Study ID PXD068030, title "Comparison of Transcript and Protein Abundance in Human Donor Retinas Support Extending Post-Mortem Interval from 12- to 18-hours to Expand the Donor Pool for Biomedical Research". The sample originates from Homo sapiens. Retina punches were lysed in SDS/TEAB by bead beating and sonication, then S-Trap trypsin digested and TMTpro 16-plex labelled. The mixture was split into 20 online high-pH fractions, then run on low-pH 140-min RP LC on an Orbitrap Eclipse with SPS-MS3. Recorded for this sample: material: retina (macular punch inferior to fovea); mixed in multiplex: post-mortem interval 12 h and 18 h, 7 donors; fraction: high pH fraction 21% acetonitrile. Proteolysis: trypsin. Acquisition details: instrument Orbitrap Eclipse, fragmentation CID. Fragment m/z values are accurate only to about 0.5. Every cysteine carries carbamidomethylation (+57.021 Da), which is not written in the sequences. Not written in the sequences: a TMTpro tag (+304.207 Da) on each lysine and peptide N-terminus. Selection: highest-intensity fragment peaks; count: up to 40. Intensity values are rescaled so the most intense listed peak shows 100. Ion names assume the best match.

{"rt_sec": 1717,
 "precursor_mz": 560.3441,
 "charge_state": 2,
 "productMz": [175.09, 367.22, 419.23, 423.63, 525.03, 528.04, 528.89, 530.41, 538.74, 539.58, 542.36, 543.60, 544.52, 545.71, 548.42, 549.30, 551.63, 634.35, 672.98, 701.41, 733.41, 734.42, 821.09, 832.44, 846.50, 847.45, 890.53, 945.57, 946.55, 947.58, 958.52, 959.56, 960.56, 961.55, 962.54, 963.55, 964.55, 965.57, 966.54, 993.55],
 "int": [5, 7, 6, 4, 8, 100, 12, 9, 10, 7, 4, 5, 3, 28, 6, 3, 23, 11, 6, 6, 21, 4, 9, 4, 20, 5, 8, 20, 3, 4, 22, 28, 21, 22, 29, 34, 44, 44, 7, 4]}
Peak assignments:
  175.09 y1
  419.23 b1
  551.63 precursor-H2O++
  634.35 b3
  701.41 y6
  733.41 b4
  734.42 b4 isotope
  846.50 b5
  847.45 b5 isotope
  945.57 b6
  946.55 b6 isotope
Top candidate: NSQVLVR [90%]
PTMs: only the fixed ones
Elemental formula: C42[13C]7H87N13[15N]2O14
Calculated mass: 1118.6732 Da
Precursor error: +0.4 ppm
Matched intensity: 20%
Cleavages seen: 5 of 6
Source protein: Retinol dehydrogenase 12 (RDH12, Q96NR8)
Location: 89-95
Protein's organism: Homo sapiens
Order not shown by the fragments: S2-Q3